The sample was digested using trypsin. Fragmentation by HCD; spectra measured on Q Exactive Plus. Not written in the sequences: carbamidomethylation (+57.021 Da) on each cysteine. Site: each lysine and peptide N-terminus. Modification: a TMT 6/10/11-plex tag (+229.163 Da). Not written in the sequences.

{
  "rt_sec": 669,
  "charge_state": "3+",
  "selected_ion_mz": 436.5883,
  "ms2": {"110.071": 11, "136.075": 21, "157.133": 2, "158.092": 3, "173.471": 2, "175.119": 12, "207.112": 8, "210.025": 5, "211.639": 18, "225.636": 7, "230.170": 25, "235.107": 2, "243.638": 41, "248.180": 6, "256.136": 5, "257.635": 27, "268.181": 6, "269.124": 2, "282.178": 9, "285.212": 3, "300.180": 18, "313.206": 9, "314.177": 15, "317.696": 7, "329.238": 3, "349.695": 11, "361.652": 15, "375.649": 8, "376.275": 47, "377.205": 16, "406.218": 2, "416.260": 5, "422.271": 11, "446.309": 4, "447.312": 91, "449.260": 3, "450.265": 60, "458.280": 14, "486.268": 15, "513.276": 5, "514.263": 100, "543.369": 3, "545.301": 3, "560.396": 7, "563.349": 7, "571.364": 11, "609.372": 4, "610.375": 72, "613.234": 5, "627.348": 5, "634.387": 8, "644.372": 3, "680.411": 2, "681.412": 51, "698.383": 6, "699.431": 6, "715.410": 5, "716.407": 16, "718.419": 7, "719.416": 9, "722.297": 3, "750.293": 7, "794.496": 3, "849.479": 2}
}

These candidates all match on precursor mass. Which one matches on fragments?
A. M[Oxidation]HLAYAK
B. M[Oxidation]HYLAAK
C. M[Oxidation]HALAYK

The answer is A. For the b and y ions, the match counts are 12 for A, 6 for B and 8 for C.

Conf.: 99%
Assignments: b2 514.263; y2 447.312; y3 610.375; b2-CH4SO 450.265; y4 681.412; y1 376.275; b2++ 257.635; whole tag 230.170; immonium Y 136.075; b1 377.205; b3++ 314.177; a2 486.268; b4++ 349.695; immonium H 110.071; b4-CH4SO 634.387; AY-CO internal 207.112; b3-CH4SO 563.349; b4 698.383; b3 627.348; y5 794.496; AY internal 235.107